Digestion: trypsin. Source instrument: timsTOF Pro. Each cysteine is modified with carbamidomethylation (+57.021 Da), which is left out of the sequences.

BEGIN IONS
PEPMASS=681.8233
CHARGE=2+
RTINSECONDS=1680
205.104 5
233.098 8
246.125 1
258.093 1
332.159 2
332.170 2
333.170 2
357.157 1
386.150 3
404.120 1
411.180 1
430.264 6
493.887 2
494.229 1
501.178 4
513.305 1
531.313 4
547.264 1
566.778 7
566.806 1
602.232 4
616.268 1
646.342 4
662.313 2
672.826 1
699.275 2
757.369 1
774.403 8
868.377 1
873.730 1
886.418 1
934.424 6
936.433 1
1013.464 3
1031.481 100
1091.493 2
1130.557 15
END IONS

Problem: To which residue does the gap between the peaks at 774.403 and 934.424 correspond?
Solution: With a residue mass of 160.031, cysteine (C) with carbamidomethylation matches the gap of 160.021.

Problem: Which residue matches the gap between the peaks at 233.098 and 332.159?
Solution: The difference is 99.061, which corresponds to valine (V), residue mass 99.068.

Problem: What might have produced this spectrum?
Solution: TMVPCQDTPSVK (prob. 99%)

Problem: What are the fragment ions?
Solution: a2 (205.104) | b2 (233.098) | int(PC) (258.093) | b3 (332.159) | int(VPC) (357.157) | int(PCQ) (386.150) | int(CQD) (404.120) | y4 (430.264) | int(PCQD) (501.178) | y5-H2O (513.305) | y5 (531.313) | y6 (646.342) | parent-H2O++ (672.826) | int(PCQDTP) (699.275) | y7-NH3 (757.369) | y7 (774.403) | y8 (934.424) | y9-H2O (1013.464) | y9 (1031.481) | y10 (1130.557)

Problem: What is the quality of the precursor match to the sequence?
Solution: theoretical_mz=681.8232; error=+0.1 ppm.